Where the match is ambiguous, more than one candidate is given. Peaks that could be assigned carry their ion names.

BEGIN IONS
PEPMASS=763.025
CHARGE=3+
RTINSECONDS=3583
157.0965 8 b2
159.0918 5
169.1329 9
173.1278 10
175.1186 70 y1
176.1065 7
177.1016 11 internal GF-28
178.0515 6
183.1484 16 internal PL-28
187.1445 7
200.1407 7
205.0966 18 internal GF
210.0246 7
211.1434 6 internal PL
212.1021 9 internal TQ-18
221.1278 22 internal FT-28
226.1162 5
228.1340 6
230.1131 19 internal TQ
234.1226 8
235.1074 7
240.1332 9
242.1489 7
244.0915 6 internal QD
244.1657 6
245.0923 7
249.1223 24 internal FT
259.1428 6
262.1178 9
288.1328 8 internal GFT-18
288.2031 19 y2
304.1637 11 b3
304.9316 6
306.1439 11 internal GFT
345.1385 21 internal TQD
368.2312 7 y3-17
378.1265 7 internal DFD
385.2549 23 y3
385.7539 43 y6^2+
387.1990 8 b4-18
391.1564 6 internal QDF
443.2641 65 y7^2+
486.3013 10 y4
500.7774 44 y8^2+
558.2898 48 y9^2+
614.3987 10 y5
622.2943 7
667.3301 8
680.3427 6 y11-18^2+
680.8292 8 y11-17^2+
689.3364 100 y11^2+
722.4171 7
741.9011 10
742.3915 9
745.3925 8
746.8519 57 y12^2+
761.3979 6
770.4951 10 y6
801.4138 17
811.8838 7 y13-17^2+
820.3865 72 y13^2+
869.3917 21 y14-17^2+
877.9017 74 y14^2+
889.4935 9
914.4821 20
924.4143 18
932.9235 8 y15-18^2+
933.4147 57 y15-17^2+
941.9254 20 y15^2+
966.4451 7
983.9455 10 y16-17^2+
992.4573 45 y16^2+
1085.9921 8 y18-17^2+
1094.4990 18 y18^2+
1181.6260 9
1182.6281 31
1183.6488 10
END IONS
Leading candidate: VGFTQDFDFDDDDRKTPLR
Estimated probability: 99%
Other candidates: n/a
Formula: C100H147N27O35
Calculated mass: 2286.0553 Da
Share of listed intensity explained: 77%
Backbone bonds with an ion: 17 of 18
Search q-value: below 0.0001
Protein match: Disease resistance R13L4/SHOC-2-like LRR domain-containing protein (DPMN_183038, A0A9D4DFC6)
Neutral mass: 2286.053 Da

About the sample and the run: The biological material was derived from Dreissena polymorpha. Cleavage enzyme: trypsin. Instrument for these spectra: Q Exactive HF.